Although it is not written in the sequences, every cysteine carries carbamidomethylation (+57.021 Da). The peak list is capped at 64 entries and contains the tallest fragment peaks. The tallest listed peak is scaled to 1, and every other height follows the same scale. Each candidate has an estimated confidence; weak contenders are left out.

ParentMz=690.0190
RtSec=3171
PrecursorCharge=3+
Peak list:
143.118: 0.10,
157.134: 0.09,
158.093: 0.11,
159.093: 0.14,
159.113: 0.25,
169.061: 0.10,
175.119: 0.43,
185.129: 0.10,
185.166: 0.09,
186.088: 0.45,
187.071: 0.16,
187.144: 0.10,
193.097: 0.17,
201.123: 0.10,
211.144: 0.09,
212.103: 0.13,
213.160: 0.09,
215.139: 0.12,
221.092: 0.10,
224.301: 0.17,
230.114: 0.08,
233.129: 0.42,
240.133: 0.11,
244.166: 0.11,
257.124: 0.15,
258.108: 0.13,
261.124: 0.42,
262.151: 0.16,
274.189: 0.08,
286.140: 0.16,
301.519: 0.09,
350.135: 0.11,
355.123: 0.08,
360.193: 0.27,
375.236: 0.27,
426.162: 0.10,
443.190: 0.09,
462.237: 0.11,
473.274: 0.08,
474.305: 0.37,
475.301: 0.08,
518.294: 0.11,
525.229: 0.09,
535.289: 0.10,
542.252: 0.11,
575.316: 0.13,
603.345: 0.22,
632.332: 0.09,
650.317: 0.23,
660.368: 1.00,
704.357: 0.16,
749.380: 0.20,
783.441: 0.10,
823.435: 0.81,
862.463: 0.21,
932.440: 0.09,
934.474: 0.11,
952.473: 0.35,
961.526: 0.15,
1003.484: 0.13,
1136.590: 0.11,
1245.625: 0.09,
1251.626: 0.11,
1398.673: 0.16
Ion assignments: 660.368 = y6 | 823.435 = y7 | 186.088 = b2 | 175.119 = y1 | 474.305 = y4 | 952.473 = y8 | 375.236 = y3 | 603.345 = y5 | 193.097 = int(YG-CO) | 187.071 = int(AD) | 1398.673 = y12 | 262.151 = y2 | 286.140 = int(DAV) | 257.124 = b3 | 1003.484 = b10 | 258.108 = int(ADA) | 934.474 = y8-H2O | 1251.626 = y11 | 542.252 = b6 | 350.135 = int(EYG) | 462.237 = int(KFDA) | 158.093 = a2 | 1136.590 = y10 | 169.061 = b2-NH3 | 185.129 = int(AL) | 221.092 = int(YG) | 426.162 = b5-NH3 | 201.123 = int(LS) | 525.229 = b6-NH3 | 185.166 = int(VL-CO) | 157.134 = int(AL-CO) | 443.190 = b5 | 213.160 = int(VL) | 932.440 = b9 | 1245.625 = b12 | 355.123 = b4-NH3
First choice: ANADAVKFDALEYGEVLSR
P(correct): 99%
Cleavages seen: 16 of 18
Measured neutral mass: 2067.035 Da
Order not fixed by the main ion series: A1-N2, D4-A5

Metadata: The biological material was derived from Streptomyces peucetius subsp. caesius. Enzyme: trypsin. MS instrument: Q Exactive HF | fragmentation: HCD.